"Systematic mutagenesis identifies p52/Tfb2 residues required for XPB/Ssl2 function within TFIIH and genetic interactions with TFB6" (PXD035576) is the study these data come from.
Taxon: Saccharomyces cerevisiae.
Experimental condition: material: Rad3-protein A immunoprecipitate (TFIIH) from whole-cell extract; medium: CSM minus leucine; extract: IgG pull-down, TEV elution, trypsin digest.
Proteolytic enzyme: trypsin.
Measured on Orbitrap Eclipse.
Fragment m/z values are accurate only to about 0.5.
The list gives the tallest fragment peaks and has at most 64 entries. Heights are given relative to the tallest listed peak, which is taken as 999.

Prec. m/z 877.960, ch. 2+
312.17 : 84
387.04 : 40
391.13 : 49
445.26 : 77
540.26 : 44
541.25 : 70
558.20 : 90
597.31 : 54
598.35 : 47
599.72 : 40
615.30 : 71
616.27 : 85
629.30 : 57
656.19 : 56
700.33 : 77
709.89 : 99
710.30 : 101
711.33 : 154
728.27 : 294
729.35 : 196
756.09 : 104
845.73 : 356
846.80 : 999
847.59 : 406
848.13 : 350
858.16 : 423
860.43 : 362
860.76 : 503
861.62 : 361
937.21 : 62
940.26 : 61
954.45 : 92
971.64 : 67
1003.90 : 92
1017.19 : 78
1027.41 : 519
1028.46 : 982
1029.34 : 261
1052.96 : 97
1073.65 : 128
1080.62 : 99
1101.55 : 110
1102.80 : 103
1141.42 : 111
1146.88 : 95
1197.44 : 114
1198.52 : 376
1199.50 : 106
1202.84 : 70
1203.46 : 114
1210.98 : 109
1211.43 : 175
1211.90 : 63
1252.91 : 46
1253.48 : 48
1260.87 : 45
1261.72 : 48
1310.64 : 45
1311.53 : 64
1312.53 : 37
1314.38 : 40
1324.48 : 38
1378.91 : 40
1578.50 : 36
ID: TVLMIGIPFQYTESR [probable, 90%]
Bond coverage: 5 of 14; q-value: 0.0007; Protein: General transcription and DNA repair factor IIH helicase subunit XPD/RAD3 (RAD3, P06839); Location: 619-633; Species: Saccharomyces cerevisiae; Precursor neutral mass: 1753.905 Da; Residues the ladder does not order: T1-M4, P8-T12, E13-R15
Identified fragments: 391.13 y3, 1027.41 y8, 1197.44 y10, 1310.64 y11, 445.26 b4, 558.20 b5, 615.30 b6, 728.27 b7, 540.26 b5-H2O, 597.31 b6-H2O, 710.30 b7-H2O, 954.45 b9-H2O, 700.33 a7